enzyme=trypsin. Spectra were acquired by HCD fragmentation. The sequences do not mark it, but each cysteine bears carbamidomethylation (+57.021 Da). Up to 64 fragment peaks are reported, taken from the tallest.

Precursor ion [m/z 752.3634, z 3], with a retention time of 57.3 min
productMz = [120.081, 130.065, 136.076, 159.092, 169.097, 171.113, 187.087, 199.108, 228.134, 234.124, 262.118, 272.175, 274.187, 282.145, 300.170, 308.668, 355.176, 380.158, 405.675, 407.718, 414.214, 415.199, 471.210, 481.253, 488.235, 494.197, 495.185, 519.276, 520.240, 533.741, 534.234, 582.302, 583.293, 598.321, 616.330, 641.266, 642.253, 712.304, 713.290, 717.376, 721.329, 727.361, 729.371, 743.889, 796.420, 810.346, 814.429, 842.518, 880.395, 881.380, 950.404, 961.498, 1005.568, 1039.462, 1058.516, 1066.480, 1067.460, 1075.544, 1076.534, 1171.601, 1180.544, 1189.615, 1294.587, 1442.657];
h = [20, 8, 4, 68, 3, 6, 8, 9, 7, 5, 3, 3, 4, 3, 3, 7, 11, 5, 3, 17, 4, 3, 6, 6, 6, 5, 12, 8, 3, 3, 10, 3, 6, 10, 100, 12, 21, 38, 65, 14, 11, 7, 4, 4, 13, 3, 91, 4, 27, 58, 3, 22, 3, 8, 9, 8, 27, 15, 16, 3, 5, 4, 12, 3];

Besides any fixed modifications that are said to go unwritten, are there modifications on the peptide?
Yes, this peptide has carbamylation on the N-terminus.

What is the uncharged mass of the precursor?
The expression (m/z − 1.00728) × 3 evaluates to 2254.068 Da.

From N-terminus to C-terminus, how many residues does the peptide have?
Its length is 20 residues.

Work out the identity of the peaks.
- immonium F, 120.08
- y_3-H2O^2, 159.09
- int(AP), 169.10
- int(PT-CO), 171.11
- int(PT), 199.11
- int(LN), 228.13
- int(NF-CO), 234.12
- int(NF), 262.12
- int(WL-CO), 272.18
- int(PPS), 282.15
- int(WL), 300.17
- y_6^2, 308.67
- int(PAW), 355.18
- b_3, 380.16
- b_7^2, 405.68
- y_8^2, 407.72
- y_9^2, 481.25
- b_4, 495.19
- y_5, 519.28
- b_9^2, 534.23
- int(PAWLN), 582.30
- y_6-H2O, 598.32
- y_6, 616.33
- b_5, 642.25
- b_6, 713.29
- y_7, 717.38
- b_12^2, 721.33
- int(PAWLNF), 729.37
- y_8-H2O, 796.42
- b_7, 810.35
- y_8, 814.43
- b_8, 881.38
- y_9, 961.50
- a_9, 1039.46
- y_10-NH3, 1058.52
- b_9, 1067.46
- y_10, 1075.54
- y_11-NH3, 1171.60
- b_10, 1180.54
- b_11, 1294.59

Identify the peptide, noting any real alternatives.
[Carbamyl]-AQHDFAPAWLNFPTPPSSTK 90%

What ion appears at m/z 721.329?
m/z 721.329 is identified as b_12^2, representing the first 12 residues (AQHDFAPAWLNF), charge 2+.

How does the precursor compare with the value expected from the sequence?
Calculation gives m/z 752.3675, hence an error of -5.5 ppm.

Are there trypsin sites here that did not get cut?
None were missed.